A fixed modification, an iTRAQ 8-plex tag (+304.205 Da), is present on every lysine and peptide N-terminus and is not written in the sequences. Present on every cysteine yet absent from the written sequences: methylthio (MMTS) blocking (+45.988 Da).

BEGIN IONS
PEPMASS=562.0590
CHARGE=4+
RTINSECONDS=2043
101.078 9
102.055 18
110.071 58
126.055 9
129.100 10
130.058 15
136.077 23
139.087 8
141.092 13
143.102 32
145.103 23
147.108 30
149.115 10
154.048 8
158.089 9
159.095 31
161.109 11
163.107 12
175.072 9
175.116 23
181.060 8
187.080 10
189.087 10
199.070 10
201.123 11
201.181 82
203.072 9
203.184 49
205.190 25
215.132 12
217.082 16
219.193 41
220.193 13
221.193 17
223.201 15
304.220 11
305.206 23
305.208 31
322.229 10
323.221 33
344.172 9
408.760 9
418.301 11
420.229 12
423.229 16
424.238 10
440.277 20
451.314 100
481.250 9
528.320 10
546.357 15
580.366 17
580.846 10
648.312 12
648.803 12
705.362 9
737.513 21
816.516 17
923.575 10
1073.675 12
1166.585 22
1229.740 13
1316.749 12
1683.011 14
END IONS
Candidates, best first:
1. RILELSGSSSEDSEK: 0.90
PTMs: only the fixed ones; Calculated monoisotopic mass: 2244.2059 Da; Precursor error: +0.5 ppm; Share of listed intensity explained: 19%; Backbone bonds with an ion: 4 of 14; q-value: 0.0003; Taxon: Homo sapiens; Measured neutral mass: 2244.207 Da; Stretches of unproven order: R1-E4, L5-S8, S9-S13
Ion assignments:
102.055 → Imm-E
305.208 → tag ion
408.760 → b4 2+
451.314 → y1
528.320 → b7-H2O 2+
580.366 → y2
580.846 → b8 2+
816.516 → b4
1316.749 → b10-H2O

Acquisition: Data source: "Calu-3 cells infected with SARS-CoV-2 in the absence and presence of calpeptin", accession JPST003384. The sample was sourced from Homo sapiens. Sample details: strain: Calu-3; material: cells. Proteolysis was carried out with trypsin. The measurements were made on TripleTOF 5600.